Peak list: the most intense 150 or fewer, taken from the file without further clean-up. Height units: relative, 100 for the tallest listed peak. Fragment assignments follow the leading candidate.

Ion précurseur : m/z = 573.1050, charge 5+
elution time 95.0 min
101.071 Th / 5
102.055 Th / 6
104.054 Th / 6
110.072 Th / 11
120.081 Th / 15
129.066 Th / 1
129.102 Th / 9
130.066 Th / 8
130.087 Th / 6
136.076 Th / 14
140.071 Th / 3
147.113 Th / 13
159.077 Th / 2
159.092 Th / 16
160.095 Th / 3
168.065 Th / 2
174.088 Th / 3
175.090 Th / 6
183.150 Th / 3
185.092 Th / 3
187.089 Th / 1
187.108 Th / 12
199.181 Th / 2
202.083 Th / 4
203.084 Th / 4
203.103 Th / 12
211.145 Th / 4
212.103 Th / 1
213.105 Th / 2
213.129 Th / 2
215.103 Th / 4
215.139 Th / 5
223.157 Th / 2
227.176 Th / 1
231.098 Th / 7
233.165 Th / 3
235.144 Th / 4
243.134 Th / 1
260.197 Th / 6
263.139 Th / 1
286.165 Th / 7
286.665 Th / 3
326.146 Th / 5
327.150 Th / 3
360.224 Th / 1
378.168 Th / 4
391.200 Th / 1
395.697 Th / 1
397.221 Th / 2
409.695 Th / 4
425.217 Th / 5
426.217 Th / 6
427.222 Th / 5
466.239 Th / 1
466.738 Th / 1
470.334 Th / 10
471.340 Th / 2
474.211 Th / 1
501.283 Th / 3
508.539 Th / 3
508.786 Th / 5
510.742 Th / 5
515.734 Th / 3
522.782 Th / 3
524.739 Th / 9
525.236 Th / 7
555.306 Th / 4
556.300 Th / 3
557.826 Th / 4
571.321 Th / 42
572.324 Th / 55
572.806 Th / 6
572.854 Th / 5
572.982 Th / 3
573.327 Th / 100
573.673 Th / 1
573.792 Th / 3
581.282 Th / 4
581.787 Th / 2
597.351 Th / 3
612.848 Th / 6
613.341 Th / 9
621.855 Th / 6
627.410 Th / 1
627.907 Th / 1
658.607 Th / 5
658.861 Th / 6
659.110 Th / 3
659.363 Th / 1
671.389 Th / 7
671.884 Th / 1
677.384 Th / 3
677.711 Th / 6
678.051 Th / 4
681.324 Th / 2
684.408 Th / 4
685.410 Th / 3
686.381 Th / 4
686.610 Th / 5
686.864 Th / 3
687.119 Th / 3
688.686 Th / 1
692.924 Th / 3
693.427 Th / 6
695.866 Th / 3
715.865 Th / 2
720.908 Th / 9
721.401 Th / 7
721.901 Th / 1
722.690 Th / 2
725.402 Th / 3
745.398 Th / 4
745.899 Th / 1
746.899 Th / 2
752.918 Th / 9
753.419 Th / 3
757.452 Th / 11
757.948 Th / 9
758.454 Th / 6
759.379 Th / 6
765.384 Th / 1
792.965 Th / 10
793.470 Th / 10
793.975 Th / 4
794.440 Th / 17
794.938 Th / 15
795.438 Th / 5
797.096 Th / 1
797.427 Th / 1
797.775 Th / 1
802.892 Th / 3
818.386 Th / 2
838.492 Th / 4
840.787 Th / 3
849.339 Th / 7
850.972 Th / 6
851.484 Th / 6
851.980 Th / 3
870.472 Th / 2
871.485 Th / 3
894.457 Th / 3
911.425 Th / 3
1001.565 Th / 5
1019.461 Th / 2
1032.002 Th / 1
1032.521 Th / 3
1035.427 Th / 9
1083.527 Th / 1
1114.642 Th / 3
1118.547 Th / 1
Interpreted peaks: 147.113 = y1 +K, 260.197 = y2 +I, 470.334 = y4 +PL, 677.384 = y11 2+, 720.908 = y12 2+ +S, 794.440 = y13 2+ +F, 850.972 = y14 2+ +L, 797.096 = y20 3+, 231.098 = b2 +TE, 911.425 = b8, 524.739 = b9 2+ +H, 581.282 = b10 2+ +L, 129.102 = y1-H2O, 130.087 = y1-NH3, 515.734 = b9-H2O 2+, 203.103 = a2, 101.071 = immonium Q, 102.055 = immonium E, 110.072 = immonium H, 120.081 = immonium F, 159.092 = immonium W, 160.095 = immonium W isotope, 471.340 = y4 isotope, 525.236 = b9 2+ isotope, 581.787 = b10 2+ isotope, 794.938 = y13 2+ isotope, 795.438 = y13 2+ 2nd isotope, 797.427 = y20 3+ isotope
Leading candidate: TELEDHSVHLLFSANRWEQVPLIK [90%]
Chemical formula: C130H201N35O38; Error: +0.5 ppm; Bond coverage: 11 of 23; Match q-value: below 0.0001; Protein's organism: Mus musculus; Neutral mass: 2860.489 Da

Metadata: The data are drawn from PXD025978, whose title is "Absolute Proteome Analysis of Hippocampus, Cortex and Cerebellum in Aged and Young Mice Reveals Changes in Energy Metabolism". Origin (species): Mus musculus. Conditions of this sample: strain: C57BL/10J; extract: SDS lysate, MED FASP LysC and trypsin digest. The digesting enzyme was trypsin. Mass spectrometer: Q Exactive HF. Fragmentation method: HCD.